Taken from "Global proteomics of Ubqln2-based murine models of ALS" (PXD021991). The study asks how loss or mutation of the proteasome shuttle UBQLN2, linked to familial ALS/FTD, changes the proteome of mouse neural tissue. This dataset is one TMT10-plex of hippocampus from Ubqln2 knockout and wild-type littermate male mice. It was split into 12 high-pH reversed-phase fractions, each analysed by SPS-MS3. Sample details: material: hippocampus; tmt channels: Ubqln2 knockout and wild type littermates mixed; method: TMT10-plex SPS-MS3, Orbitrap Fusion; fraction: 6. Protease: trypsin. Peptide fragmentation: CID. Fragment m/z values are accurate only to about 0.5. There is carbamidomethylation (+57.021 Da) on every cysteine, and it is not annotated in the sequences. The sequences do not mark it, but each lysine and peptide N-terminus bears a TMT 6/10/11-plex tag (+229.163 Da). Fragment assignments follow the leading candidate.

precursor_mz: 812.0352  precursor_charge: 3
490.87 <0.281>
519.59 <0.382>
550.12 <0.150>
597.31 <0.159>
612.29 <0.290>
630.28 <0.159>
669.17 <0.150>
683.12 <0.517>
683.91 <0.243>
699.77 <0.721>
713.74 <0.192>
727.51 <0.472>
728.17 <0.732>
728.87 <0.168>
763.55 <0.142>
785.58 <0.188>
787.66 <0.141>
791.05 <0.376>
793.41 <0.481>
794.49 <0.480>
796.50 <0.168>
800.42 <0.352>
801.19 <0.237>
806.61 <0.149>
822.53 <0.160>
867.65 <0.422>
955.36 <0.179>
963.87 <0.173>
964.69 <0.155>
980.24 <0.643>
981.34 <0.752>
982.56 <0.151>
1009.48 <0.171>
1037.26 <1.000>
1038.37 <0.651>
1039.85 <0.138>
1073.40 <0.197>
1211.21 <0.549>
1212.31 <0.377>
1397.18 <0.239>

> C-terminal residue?
Arginine [R].

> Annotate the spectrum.
1037.26 → y9
728.17 → b11++
699.77 → b10++
980.24 → y8
1211.21 → b9
683.12 → y5
793.41 → b5
519.59 → y9++
1212.31 → b9 iso1
612.29 → y10++ or b4-H2O
490.87 → y8++
1073.40 → b17++
713.74 → y12++
1009.48 → b7
597.31 → b9-H2O++
630.28 → b4
550.12 → y4-H2O

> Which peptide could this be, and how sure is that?
ESLAYSESDWGPSLDDYDR (high)

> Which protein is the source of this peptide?
Serine/threonine-protein kinase PAK 5 (Pak5, Q8C015, Mus musculus), residues 248 to 266.

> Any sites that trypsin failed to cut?
No.

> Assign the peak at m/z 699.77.
The signal at m/z 699.77 is annotated b10++: the first 10 residues (ESLAYSESDW), charge 2+.